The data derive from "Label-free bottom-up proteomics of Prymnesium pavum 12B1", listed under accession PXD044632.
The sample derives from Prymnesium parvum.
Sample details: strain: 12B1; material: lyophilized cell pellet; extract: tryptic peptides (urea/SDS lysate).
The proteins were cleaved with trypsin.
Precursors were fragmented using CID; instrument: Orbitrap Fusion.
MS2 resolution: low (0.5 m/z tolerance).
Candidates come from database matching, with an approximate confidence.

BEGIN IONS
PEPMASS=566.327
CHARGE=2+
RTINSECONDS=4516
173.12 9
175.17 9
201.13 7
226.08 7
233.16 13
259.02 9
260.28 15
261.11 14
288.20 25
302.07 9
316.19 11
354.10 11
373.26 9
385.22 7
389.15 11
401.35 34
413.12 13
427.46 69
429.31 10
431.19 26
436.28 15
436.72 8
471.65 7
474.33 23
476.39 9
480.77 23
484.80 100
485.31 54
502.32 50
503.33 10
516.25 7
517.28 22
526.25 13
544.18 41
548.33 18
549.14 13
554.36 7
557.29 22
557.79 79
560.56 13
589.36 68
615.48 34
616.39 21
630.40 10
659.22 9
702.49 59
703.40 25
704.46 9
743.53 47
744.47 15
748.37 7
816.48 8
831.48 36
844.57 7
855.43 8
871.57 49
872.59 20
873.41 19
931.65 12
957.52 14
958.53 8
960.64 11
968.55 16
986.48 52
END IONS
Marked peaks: 175.17 [y1] | 233.16 [a2] | 261.11 [b2] | 288.20 [y2] | 389.15 [b3] | 401.35 [y3] | 436.28 [y7 2+] | 484.80 [y8 2+] | 502.32 [y4] | 503.33 [y4 isotope] | 517.28 [b4] | 557.79 [prec-H2O 2+] | 615.48 [y5] | 630.40 [b5] | 743.53 [y6] | 744.47 [y6 isotope] | 816.48 [a7] | 844.57 [b7] | 871.57 [y7] | 872.59 [y7 isotope] | 957.52 [b8] | 958.53 [b8 isotope] | 968.55 [y8]
Proposed peptide: YPQQITLLR
Certainty: very strong, 99%
Runners-up: none
Molecular formula: C52H86N14O14
Theoretical neutral mass: 1130.6448 Da
Share of listed intensity explained: 43%
Bond coverage: 8 of 8
Protein: Serine/threonine-protein phosphatase (AB1Y20_007978, A0AB34IVT8)
Measured neutral mass: 1130.639 Da
Stretches of unproven order: none